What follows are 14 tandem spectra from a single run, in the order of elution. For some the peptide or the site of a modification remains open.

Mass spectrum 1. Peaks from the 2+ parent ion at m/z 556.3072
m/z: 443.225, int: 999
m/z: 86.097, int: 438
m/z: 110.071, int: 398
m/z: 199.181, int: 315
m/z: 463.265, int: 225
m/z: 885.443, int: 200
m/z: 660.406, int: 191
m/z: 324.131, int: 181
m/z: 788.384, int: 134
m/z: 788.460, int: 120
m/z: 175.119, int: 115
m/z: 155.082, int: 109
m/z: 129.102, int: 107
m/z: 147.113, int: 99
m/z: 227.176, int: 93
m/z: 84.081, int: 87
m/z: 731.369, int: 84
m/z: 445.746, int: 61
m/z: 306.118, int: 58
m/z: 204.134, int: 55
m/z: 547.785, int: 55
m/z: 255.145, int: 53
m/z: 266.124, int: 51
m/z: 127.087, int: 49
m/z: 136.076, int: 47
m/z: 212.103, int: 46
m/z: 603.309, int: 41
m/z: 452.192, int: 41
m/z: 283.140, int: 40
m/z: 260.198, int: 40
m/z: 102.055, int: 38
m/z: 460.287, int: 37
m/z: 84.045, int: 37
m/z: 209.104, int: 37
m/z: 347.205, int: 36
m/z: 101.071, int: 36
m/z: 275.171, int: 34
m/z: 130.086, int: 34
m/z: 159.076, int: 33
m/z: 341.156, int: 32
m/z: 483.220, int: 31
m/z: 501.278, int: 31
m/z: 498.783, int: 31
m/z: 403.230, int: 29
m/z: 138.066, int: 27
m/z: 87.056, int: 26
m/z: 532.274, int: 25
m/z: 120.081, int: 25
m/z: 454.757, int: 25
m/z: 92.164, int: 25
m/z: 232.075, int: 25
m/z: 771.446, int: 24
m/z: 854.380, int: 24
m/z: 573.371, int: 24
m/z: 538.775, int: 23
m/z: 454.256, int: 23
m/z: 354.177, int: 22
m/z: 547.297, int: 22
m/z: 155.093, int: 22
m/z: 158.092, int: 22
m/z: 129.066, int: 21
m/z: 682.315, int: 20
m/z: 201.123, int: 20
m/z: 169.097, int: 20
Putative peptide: ILPGGAAEQAGK - confident, 99%
Annotation: y1 = 147.113, y2 = 204.134, y3 = 275.171, y4 = 403.230, y5 = 532.274, y6 = 603.309, y8 = 731.369, y9 = 788.384, y10 = 885.443, y10++ = 443.225, b2 = 227.176, y1-H2O = 129.102, y1-NH3 = 130.086, a2 = 199.181, internal PG-CO = 127.087, internal GA = 129.066, internal PG = 155.082, internal PGG = 212.103, internal PGGA = 283.140, internal PGGAA = 354.177, internal PGGAAE = 483.220, imm E-H2O = 84.045, imm K-NH3 = 84.081, imm L/I = 86.097, imm Q = 101.071, imm E = 102.055

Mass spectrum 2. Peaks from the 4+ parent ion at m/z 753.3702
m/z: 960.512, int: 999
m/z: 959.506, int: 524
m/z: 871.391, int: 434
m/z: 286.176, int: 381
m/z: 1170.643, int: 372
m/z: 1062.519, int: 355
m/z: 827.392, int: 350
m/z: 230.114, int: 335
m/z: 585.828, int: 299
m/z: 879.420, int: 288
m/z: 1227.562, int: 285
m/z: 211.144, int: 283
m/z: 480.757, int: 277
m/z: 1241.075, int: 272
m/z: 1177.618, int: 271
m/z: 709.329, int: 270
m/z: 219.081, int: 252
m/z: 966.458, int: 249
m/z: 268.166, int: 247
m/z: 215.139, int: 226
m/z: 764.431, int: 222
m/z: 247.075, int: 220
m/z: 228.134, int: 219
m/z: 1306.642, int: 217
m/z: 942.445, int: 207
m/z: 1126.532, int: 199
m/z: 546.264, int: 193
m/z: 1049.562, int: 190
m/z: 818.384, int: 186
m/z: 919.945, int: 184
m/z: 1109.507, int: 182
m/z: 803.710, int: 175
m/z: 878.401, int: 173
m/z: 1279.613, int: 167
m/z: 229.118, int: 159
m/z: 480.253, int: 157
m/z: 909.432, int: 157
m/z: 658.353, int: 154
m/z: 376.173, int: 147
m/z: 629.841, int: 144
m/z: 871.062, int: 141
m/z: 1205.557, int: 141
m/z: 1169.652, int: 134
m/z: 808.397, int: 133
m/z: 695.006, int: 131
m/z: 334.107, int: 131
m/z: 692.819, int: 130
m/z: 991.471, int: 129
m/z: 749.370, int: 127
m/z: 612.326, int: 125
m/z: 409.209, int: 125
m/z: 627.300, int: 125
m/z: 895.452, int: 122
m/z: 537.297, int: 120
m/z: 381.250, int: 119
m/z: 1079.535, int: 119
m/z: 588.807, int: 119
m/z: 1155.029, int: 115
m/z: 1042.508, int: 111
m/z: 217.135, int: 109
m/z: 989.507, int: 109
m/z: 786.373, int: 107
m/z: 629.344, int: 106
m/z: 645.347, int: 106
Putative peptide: LATLMATEEGR[Deamidated]PHFEVTSGSSVYHFDK - unlikely, 20%; LATLMATEEGRPHFEVTSGSSVYHFDK isolated at M+1 - unlikely, 10%
Annotation for the first candidate: y3 = 409.209, y4 = 546.264, y5 = 709.329, y6 = 808.397, y10 = 1126.532, y10+++ = 376.173, y11 = 1227.562, y20++ = 1155.029, y21++ = 1205.557, y22++ = 1241.075, y23+++ = 871.391, y26+++ = 966.458, b3 = 286.176, y7-NH3 = 878.401, y10-NH3 = 1109.507, b3-H2O = 268.166, b4-H2O = 381.250, b9-H2O = 942.445

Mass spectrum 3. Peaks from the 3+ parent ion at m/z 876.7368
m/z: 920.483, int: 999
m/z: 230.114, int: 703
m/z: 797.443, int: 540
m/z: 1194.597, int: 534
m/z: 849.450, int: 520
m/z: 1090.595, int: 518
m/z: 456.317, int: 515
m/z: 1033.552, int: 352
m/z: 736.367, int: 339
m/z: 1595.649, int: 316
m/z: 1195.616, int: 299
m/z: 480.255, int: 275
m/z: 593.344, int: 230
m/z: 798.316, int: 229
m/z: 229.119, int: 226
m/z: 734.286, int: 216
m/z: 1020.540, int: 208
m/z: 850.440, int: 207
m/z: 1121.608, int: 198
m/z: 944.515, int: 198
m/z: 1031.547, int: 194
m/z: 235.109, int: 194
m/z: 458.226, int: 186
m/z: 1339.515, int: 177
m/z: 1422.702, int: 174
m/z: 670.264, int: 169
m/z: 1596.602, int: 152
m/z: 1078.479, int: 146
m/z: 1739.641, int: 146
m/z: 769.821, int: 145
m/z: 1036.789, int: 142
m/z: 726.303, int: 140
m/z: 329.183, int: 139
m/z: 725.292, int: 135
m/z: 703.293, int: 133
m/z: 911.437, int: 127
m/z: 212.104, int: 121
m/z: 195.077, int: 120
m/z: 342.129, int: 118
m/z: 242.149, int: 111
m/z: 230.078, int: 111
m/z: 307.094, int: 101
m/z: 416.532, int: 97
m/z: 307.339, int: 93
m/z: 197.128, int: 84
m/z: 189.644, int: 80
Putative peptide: DFNSNSHSSTFDAGAGIALNDNFVK - probable, 90%
Annotation: y3++ = 197.128, y6 = 736.367, y7 = 849.450, y8 = 920.483, y9 = 1033.552, y10 = 1090.595, b12 = 1339.515, b12++ = 670.264, b14++ = 734.286, b15++ = 769.821, b16 = 1595.649, b16++ = 798.316, b14-H2O++ = 725.292, a2 = 235.109, internal AGI = 242.149

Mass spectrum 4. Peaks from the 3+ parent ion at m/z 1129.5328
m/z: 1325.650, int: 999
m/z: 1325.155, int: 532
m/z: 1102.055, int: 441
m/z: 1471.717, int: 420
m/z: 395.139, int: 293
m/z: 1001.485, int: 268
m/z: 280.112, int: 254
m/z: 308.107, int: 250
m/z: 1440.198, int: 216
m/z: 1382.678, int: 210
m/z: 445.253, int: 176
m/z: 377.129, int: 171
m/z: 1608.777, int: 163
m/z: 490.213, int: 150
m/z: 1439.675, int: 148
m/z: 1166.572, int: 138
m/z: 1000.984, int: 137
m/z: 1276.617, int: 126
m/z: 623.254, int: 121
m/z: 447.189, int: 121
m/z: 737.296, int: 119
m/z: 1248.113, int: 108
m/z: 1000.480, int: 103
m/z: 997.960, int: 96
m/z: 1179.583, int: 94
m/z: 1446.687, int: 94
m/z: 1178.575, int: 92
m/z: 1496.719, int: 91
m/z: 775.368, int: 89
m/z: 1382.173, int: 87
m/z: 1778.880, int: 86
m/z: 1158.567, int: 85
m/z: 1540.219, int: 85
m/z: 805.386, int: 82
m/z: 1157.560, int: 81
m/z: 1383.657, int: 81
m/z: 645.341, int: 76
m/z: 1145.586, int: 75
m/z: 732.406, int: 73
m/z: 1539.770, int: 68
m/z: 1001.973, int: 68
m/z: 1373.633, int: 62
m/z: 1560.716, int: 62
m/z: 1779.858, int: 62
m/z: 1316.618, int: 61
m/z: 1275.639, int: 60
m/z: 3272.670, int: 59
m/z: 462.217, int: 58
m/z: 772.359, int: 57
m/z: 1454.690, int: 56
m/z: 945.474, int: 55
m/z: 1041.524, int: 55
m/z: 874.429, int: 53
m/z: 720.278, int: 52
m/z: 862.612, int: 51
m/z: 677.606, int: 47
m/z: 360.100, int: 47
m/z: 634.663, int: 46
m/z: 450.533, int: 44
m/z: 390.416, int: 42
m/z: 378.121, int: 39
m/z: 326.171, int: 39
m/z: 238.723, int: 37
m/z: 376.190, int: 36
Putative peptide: C[Carbamidomethyl]FSIDNPGYEPEVVAVHPGGDTVAVGGTDGNVR isolated at M+1 - probable, 85%
Annotation: y4 = 445.253, y8 = 775.368, y9 = 874.429, y10 = 945.474, y12 = 1145.586, y16 = 1471.717, y17 = 1608.777, y19 = 1778.880, y23++ = 1102.055, y24++ = 1166.572, y25++ = 1248.113, y26++ = 1276.617, y27++ = 1325.155, y28++ = 1382.173, y29++ = 1439.675, y31++ = 1539.770, b2 = 308.107, b3 = 395.139, b5 = 623.254, b6 = 737.296, y16-NH3 = 1454.690, y24-H2O++ = 1157.560, y27-NH3++ = 1316.618, y28-NH3++ = 1373.633, b3-H2O = 377.129, b4-H2O = 490.213, b6-NH3 = 720.278, b18-NH3++ = 997.960, a2 = 280.112, internal PEV = 326.171, internal PGYE = 447.189, y27++ iso1 = 1325.650, y28++ iso1 = 1382.678

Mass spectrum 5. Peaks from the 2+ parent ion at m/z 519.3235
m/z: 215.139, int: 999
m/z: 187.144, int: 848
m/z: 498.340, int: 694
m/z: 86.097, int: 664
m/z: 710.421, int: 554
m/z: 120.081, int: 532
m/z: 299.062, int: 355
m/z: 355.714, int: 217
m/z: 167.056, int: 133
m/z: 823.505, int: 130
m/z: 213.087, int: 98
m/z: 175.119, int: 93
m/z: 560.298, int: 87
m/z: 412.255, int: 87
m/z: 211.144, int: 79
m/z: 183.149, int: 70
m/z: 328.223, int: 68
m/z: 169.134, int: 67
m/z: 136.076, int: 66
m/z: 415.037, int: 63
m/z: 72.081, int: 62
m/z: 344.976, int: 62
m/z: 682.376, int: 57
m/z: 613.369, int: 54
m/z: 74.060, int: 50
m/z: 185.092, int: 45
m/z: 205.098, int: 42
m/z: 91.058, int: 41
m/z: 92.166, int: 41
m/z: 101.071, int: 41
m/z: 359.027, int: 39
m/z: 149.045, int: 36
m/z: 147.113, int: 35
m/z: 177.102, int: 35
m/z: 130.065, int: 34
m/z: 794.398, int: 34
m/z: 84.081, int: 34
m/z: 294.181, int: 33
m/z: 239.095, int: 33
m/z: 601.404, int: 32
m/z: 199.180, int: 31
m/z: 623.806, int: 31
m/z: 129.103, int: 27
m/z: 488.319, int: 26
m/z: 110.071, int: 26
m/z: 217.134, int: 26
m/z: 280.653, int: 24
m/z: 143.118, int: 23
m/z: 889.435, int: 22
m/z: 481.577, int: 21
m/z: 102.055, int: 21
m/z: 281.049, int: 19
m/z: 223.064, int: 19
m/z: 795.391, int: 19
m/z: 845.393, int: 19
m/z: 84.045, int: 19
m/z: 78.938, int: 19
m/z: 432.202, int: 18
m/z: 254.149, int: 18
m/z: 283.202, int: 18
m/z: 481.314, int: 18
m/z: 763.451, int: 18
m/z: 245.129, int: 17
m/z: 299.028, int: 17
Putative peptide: TLLPDPLLR - confident, 98%
Annotation: y1 = 175.119, y4 = 498.340, y5 = 613.369, y6 = 710.421, y6++ = 355.714, y7 = 823.505, y7++ = 412.255, b2 = 215.139, b3 = 328.223, y4-NH3 = 481.314, a1 = 74.060, a2 = 187.144, internal LP-CO = 183.149, internal PD-CO = 185.092, internal LP = 211.144, internal PD = 213.087, imm L/I = 86.097

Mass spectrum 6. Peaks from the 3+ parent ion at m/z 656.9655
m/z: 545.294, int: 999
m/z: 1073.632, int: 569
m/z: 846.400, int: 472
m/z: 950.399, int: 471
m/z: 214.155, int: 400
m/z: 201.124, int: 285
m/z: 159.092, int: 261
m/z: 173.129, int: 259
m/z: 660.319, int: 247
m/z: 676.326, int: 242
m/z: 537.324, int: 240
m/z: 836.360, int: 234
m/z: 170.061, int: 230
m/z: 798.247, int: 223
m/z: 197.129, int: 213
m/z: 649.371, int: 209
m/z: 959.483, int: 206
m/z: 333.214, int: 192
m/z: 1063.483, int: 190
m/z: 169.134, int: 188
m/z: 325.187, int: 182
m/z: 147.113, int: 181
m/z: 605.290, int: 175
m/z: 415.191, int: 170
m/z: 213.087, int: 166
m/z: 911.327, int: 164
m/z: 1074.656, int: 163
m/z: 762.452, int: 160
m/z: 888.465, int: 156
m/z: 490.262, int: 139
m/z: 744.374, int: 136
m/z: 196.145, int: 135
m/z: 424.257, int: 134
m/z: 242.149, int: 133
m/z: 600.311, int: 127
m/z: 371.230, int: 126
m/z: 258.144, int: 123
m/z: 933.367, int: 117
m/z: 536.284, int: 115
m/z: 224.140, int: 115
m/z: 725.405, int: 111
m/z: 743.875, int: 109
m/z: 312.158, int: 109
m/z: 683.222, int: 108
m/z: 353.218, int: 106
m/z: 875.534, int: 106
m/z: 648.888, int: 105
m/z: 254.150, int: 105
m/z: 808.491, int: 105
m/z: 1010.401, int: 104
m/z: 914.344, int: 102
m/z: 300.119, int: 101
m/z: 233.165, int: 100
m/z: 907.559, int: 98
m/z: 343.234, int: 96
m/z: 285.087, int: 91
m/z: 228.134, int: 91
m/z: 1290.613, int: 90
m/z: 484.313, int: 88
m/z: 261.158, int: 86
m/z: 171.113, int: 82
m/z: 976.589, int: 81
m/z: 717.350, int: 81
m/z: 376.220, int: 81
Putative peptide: ISVGSDADLVIWDPDSVK with an iron(III) ion in place of three protons (+52.911 Da) (unlocalised) - probable, 90%
Annotation: y1 = 147.113, y3 = 333.214, y5 = 545.294, y6 = 660.319, y7 = 846.400, y8 = 959.483, b2 = 201.124, b7 = 683.222, b8 = 798.247, b9 = 911.327, b10 = 1010.401, y7-NH3++ = 415.191, a2 = 173.129, internal PDS = 300.119, imm W = 159.092

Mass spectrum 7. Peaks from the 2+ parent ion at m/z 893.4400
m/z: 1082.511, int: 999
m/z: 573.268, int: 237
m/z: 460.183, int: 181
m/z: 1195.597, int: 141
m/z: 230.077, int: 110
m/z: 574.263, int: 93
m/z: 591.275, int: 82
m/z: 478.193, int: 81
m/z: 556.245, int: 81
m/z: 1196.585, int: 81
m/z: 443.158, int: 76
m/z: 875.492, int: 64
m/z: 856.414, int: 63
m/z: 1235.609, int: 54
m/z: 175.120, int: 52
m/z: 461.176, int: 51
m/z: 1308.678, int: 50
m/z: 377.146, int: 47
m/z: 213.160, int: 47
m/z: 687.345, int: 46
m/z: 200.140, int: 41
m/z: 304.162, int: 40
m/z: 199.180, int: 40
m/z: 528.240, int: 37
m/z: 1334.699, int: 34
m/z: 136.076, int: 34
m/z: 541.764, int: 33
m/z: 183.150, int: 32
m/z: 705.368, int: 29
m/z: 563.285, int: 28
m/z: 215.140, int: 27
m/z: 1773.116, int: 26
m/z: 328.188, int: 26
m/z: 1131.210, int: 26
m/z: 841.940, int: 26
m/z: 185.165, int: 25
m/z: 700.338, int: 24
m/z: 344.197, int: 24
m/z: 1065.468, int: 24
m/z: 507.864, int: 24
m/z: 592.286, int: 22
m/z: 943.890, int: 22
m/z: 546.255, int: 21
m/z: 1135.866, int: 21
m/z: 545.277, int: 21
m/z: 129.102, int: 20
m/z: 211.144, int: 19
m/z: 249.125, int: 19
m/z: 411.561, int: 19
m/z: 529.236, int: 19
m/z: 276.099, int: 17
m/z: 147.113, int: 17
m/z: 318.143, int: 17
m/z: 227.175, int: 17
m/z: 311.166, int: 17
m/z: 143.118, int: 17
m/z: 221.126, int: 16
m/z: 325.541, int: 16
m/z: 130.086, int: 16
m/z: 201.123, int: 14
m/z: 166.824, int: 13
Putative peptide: DNFTLIPEGVN[Ammonia-loss]GIEER - likely, 70%
Annotation: y1 = 175.120, y2 = 304.162, y8 = 856.414, y10 = 1082.511, y10++ = 541.764, y11 = 1195.597, y12 = 1308.678, y13++ = 705.368, b2 = 230.077, b3 = 377.146, b4 = 478.193, b5 = 591.275, b4-H2O = 460.183, b5-H2O = 573.268, a5 = 563.285, internal IP-CO = 183.150, internal LI-CO = 199.180, internal IP = 211.144, internal TL = 215.140, internal LI = 227.175, internal FT = 249.125

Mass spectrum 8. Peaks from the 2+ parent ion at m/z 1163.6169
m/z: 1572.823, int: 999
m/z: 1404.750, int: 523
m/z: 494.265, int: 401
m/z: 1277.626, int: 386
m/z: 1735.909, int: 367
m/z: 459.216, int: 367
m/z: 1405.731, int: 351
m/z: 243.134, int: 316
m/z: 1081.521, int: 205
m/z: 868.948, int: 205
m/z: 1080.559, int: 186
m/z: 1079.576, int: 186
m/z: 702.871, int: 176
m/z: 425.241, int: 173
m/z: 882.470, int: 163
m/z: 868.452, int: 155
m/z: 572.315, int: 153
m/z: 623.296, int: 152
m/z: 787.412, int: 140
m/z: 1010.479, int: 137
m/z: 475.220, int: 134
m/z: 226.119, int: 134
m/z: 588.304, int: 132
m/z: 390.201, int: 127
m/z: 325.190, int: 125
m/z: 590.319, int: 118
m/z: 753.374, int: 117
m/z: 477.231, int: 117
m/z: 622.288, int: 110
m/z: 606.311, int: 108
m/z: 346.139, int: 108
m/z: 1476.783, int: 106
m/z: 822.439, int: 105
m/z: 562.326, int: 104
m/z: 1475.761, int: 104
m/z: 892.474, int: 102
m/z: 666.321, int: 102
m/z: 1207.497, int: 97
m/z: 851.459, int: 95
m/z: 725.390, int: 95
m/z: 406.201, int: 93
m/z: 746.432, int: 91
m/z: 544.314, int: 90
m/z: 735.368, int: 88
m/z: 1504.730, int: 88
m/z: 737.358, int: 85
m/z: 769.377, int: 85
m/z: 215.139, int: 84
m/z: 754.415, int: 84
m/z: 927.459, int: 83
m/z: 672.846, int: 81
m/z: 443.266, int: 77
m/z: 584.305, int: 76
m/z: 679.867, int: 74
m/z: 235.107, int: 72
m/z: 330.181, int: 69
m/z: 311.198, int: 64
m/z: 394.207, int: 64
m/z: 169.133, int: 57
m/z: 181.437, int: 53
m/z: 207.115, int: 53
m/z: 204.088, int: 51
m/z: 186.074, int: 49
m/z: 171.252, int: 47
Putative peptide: LEPHIYAVADVAYHAMLQRK isolated at M+1 - possible, 55%
Annotation: y6 = 746.432, y14 = 1572.823, y15 = 1735.909, y15++ = 868.452, b2 = 243.134, b5 = 590.319, b5-H2O = 572.315, b6-H2O = 735.368, a2 = 215.139, y15++ iso1 = 868.948

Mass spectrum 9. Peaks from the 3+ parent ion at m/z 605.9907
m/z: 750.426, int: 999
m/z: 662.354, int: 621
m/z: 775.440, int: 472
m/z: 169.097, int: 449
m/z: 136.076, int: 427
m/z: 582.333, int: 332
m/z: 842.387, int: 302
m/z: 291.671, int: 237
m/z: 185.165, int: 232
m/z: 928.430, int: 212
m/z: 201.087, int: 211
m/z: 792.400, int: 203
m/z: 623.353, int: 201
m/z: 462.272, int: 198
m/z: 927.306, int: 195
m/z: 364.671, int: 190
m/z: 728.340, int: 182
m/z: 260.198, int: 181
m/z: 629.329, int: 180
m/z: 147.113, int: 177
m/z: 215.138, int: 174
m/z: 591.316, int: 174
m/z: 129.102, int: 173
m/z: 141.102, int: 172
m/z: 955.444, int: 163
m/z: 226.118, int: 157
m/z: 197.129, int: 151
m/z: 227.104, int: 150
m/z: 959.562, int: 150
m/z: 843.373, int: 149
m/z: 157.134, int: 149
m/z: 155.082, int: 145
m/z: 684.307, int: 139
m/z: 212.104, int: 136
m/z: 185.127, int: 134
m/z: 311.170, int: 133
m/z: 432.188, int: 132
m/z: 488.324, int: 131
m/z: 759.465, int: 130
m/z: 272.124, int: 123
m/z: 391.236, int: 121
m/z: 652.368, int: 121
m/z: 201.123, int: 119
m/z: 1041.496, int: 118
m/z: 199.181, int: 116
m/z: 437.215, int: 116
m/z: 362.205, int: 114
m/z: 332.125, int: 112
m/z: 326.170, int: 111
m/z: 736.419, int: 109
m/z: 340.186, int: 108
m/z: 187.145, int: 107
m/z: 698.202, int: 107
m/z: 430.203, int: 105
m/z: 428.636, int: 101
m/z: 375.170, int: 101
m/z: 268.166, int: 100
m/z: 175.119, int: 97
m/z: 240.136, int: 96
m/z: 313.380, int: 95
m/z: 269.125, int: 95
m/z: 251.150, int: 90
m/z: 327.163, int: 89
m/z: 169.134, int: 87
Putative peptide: [Carbamidomethyl]-GPGYPQAEALLAEAMLK - possible, 60%
Annotation: y1 = 147.113, y2 = 260.198, y3 = 391.236, y4 = 462.272, y5 = 591.316, y6 = 662.354, y7 = 775.440, y9 = 959.562, b2 = 212.104, b3 = 269.125, b4 = 432.188, b7 = 728.340, b9 = 928.430, b10 = 1041.496, y1-H2O = 129.102, internal AEA = 272.124, internal EAM = 332.125, imm Y = 136.076

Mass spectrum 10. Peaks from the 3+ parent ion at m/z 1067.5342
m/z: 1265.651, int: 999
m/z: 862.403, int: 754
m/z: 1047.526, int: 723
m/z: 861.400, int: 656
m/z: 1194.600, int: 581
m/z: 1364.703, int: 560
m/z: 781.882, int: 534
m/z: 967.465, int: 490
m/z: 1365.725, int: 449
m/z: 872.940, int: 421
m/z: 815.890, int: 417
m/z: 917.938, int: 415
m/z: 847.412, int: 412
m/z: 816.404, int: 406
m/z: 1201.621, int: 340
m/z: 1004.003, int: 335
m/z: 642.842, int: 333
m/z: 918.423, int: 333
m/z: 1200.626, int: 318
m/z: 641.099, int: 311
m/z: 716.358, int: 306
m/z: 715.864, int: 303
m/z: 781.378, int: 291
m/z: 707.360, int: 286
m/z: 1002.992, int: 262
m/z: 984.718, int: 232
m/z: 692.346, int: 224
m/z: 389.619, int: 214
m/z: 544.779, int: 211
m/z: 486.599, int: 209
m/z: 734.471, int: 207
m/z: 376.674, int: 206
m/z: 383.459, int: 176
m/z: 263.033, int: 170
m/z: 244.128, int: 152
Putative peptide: LLGIHC[Carbamidomethyl]HNAALTEMC[Carbamidomethyl]LVAFGNLAELESSK isolated at M+2 - probable, 90%
Annotation: y6 = 692.346, y10 = 1047.526, y11 = 1194.600, y12 = 1265.651, y13 = 1364.703, b11 = 1200.626, b13++ = 715.864, b14++ = 781.378, b15++ = 861.400, b16++ = 917.938, b17++ = 967.465, b18++ = 1002.992, b13-NH3++ = 707.360, b14++ iso1 = 781.882, b11 iso1 = 1201.621

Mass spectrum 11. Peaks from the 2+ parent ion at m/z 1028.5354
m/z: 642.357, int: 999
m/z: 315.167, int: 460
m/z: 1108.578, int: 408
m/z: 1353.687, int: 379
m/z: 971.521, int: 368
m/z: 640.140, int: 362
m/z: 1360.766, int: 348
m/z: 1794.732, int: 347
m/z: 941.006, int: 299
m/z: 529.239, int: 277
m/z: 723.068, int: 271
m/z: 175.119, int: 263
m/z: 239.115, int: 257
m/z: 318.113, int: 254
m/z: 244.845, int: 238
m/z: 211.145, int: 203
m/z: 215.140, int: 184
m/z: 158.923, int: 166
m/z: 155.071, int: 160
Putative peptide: NSIFQLMIHTLDPLAEGR isolated at M+1 - possible, 55%; NSIFQ[Deamidated]LMIHTLDPLAEGR - unlikely, 35%
Annotation for the first candidate: y1 = 175.119, y6 = 642.357, y9 = 971.521, y10 = 1108.578, b3 = 315.167, internal PL = 211.145, internal TL = 215.140, internal HT = 239.115

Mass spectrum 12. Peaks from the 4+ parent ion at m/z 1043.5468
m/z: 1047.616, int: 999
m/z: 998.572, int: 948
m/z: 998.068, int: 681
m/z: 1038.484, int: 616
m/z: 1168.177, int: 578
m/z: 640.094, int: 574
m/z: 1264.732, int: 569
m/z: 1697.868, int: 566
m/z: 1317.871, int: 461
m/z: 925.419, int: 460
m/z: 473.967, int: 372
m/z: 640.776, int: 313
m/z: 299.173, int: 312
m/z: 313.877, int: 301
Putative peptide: TPELGDDDFLGGAEC[Carbamidomethyl]SLGQIVSSQTLTLPLMLKPGKPAGR isolated at M+2 - possible, 60%
Annotation: y12 = 1264.732, y19++ = 998.068, y20++ = 1047.616, y22++ = 1168.177, internal LGQ = 299.173, y19++ iso1 = 998.572

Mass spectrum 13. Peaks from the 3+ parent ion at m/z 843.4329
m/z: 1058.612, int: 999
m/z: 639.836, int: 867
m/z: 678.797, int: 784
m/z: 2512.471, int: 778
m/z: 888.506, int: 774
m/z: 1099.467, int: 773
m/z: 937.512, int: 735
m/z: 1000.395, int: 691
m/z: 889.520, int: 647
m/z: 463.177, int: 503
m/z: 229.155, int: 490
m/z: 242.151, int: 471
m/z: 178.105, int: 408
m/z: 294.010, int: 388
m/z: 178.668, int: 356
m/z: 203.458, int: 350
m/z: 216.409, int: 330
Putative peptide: EHEQTDPYVQQIAVAILDSLEK isolated at M+2 - possible, 40%; EHEQTDPYVQQ[Deamidated]IAVAILDSLEK isolated at M+1 - unlikely, 10%; EHEQTDPYVQ[Deamidated]QIAVAILDSLEK isolated at M+1 - unlikely, 10%
Annotation for the first candidate: y8 = 888.506, y10 = 1058.612, b8 = 1000.395, b9 = 1099.467, internal AVA = 242.151

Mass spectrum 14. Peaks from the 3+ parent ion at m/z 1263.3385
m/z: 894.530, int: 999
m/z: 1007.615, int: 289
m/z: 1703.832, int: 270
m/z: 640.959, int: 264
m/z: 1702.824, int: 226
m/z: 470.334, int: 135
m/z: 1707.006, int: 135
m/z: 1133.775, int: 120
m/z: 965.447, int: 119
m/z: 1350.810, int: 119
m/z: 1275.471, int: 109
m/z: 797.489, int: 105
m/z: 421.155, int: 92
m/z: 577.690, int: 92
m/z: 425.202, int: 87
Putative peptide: DEVPQGQLGFYNAVAIPC[Carbamidomethyl]YTTLTQILPPTEPLLK isolated at M+1 - unlikely, 35%; DEVPQGQLGFYN[Deamidated]AVAIPC[Carbamidomethyl]YTTLTQILPPTEPLLK - unlikely, 15%
Annotation for the first candidate: y4 = 470.334, y8 = 894.530, y9 = 1007.615, internal PC[Carbamidomethyl]Y = 421.155, internal PPTE = 425.202

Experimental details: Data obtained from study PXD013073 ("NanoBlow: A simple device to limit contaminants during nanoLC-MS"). The sample was prepared from Mus musculus. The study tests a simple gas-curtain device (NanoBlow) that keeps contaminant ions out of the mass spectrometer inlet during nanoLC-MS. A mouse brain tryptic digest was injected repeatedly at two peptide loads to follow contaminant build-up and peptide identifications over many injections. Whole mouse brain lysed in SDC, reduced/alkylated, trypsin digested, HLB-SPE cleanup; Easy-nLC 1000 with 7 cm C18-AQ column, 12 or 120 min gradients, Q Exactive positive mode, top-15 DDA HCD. Recorded for this sample: material: brain tryptic digest; dose: 100 ng peptide injected. Protease used: trypsin. MS/MS on Q Exactive, fragmentation by HCD.